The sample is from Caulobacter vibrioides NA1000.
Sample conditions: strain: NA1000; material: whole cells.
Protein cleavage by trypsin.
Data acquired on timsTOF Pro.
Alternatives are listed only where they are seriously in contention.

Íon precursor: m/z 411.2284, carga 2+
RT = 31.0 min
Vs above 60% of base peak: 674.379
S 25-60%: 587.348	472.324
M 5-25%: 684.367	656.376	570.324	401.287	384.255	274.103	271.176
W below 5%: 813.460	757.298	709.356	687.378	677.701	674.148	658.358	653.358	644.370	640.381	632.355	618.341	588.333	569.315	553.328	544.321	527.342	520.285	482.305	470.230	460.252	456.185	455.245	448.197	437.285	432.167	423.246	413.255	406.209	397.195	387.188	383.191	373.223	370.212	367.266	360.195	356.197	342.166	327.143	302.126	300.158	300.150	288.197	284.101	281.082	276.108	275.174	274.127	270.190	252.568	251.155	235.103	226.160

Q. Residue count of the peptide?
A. Length: 7 residues.

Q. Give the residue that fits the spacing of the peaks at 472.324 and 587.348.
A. With a residue mass of 115.027, aspartate (D) matches the gap of 115.024.

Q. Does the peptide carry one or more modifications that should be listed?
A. Negative.

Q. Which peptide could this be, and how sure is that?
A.
#1 FSDALLR - confident

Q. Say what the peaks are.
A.
y6: 674.379
y5: 587.348
y4: 472.324
y3: 401.287
internal SDA: 274.103
y6-H2O: 656.376
y2-NH3: 271.176
y5-NH3: 570.324
y3-NH3: 384.255
y2-H2O: 270.190
internal SDAL: 387.188
b2: 235.103

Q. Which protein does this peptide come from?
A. TetR-family transcriptional regulator (CCNA_02161, A0A0H3C9Q1), residues 154 to 160.